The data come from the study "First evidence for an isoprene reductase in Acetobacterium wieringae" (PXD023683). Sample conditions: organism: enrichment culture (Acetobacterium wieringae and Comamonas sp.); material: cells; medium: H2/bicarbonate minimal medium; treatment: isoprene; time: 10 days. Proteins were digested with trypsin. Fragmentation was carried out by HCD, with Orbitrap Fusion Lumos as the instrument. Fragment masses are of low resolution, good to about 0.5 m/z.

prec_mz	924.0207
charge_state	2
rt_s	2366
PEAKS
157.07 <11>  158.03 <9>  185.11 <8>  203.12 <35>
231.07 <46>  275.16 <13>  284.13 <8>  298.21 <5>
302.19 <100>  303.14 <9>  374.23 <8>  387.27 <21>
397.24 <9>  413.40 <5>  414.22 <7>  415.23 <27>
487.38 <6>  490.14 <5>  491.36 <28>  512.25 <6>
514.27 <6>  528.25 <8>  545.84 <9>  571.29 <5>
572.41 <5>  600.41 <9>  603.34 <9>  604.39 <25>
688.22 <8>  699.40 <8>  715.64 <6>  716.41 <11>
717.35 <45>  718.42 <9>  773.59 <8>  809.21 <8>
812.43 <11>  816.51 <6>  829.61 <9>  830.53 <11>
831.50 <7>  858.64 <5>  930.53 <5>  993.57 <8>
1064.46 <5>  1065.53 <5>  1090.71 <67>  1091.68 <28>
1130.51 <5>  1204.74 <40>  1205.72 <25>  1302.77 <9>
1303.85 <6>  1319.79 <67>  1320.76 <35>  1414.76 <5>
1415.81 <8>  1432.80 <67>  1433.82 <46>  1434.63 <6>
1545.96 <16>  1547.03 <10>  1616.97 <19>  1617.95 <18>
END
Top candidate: MVAILDNPYILITDKK
Posterior probability: 0.99
Precursor mass error: -0.3 ppm; Matched intensity: 84%; Residues whose order the peaks leave open: T13-D14
Matched peaks: 203.12 [a2]; 231.07 [b2]; 275.16 [y2]; 284.13 [b3-18]; 302.19 [b3]; 387.27 [a4]; 397.24 [b4-18]; 415.23 [b4]; 491.36 [y4]; 528.25 [b5]; 545.84 [y9^2+]; 603.34 [y10^2+]; 604.39 [y5]; 699.40 [y6-18]; 717.35 [y6]; 718.42 [y6 isotope]; 773.59 [y13^2+]; 809.21 [y14^2+]; 830.53 [y7]; 831.50 [y7 isotope]; 858.64 [y15^2+]; 993.57 [y8]; 1090.71 [y9]; 1091.68 [y9 isotope]; 1130.51 [b10]; 1204.74 [y10]; 1205.72 [y10 isotope]; 1302.77 [y11-17]; 1303.85 [y11-17 isotope]; 1319.79 [y11]; 1320.76 [y11 isotope]; 1414.76 [y12-18]; 1415.81 [y12-17]; 1432.80 [y12]; 1433.82 [y12 isotope]; 1545.96 [y13]; 1547.03 [y13 isotope]; 1616.97 [y14]; 1617.95 [y14 isotope]